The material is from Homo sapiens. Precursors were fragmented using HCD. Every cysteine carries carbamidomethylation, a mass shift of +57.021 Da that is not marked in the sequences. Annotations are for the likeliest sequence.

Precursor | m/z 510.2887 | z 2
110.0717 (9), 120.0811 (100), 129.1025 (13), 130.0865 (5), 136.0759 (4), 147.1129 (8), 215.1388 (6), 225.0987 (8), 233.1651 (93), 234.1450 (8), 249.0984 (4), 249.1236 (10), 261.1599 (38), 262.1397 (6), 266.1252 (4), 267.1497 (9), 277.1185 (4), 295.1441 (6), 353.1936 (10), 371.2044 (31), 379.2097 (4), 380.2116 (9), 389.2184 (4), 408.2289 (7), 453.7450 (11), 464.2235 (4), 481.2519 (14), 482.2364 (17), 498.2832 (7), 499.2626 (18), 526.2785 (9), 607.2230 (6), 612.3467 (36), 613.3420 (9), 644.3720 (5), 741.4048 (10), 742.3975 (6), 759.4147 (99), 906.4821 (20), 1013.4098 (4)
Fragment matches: 147.1129 [y1 +K] | 234.1450 [y2 +S] | 371.2044 [y3 +H] | 499.2626 [y4 +Q] | 612.3467 [y5 +I] | 759.4147 [y6 +F] | 380.2116 [y6^2] | 906.4821 [y7 +F] | 453.7450 [y7^2] | 261.1599 [b2 +LF] | 408.2289 [b3 +F] | 129.1025 [y1-H2O] | 130.0865 [y1-NH3] | 353.1936 [y3-H2O] | 481.2519 [y4-H2O] | 482.2364 [y4-NH3] | 741.4048 [y6-H2O] | 233.1651 [a2] | 225.0987 [int(HS)] | 266.1252 [int(QH)] | 267.1497 [int(FF-CO)] | 295.1441 [int(FF)] | 379.2097 [int(IQH)] | 389.2184 [int(FIQ)] | 526.2785 [int(FIQH)] | 110.0717 [H immonium] | 120.0811 [F immonium]
ID: LFFIQHSK
Posterior probability: 0.99
Modified residues: none
Chemical formula: C50H74N12O11
Precursor error: +2.8 ppm
Share of listed intensity explained: 89%
From protein: Serpin B6 (SERPINB6, P35237)
Organism: Homo sapiens
Neutral mass: 1018.563 Da
Order taken from the database: none